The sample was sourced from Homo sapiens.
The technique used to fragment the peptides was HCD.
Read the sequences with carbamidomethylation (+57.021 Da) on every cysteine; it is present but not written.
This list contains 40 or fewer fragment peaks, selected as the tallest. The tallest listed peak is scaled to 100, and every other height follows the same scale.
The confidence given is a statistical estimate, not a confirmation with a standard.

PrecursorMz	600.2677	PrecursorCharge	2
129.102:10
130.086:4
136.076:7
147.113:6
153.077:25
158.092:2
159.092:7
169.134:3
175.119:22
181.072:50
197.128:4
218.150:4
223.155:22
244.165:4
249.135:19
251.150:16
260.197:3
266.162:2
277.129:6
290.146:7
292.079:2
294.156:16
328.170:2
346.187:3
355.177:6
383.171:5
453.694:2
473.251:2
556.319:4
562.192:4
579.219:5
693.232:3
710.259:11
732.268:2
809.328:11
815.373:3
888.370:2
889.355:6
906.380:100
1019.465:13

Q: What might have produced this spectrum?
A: (+43.01)-HLPVMCEDR, 0.99

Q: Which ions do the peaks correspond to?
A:
- 906.380: y(7)
- 181.072: b(1)
- 153.077: a(1)
- 175.119: y(1)
- 294.156: b(2)
- 1019.465: y(8)
- 710.259: y(5)
- 809.328: y(6)
- 290.146: y(2)
- 889.355: y(7)-NH3
- 579.219: y(4)
- 197.128: PV internal
- 562.192: y(4)-NH3
- 169.134: PV-CO internal
- 693.232: y(5)-NH3
- 888.370: y(7)-H2O
- 266.162: a(2)
- 292.079: MC internal
- 453.694: y(7)^2+
- 158.092: y(1)-NH3
- 732.268: PVMCED internal
- 328.170: PVM internal

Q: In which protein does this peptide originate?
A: H/ACA ribonucleoprotein complex subunit 2 (NHP2, Q9NX24), residues 93 to 101.

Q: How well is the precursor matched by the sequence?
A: The calculated m/z equals 600.2684; accordingly, the error equals -1.2 ppm.

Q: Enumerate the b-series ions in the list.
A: b1 and b2.